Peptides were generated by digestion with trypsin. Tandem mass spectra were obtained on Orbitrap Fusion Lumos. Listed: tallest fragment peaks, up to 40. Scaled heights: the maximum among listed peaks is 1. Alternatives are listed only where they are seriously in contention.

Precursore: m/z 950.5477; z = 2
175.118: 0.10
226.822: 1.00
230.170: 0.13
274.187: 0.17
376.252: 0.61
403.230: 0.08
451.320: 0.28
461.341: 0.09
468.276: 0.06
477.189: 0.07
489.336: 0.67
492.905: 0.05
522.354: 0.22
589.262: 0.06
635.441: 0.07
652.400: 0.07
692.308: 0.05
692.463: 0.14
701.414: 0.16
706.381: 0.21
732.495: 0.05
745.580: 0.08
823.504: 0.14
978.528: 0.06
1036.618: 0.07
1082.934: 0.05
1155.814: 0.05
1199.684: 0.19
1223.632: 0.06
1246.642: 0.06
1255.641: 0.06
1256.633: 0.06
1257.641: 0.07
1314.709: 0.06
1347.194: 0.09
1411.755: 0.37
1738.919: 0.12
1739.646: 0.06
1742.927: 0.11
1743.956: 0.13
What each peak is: 451.320 is y1; 522.354 is y2; 635.441 is y3; 692.463 is y4; 823.504 is y5; 1036.618 is y7; 1199.684 is y8; 1314.709 is y9; 1411.755 is y10; 706.381 is y10^2+; 376.252 is b1; 489.336 is b2; 701.414 is b4; 978.528 is b6; 461.341 is a2; 589.262 is internal PN[+0.9840]YNV
What it could be: {"[+304.2071]-AIPN[+0.9840]YNVMGLAK[+304.2071]": "99%"}
Mods: a TMTpro tag on the N-terminus, deamidation on N4 and a TMTpro tag on K12
Molecular formula: C74[13C]14H144N16[15N]4O23S
Monoisotopic mass: 1899.0785 Da
Precursor error: +1.2 ppm
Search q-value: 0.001
Measured neutral mass: 1899.081 Da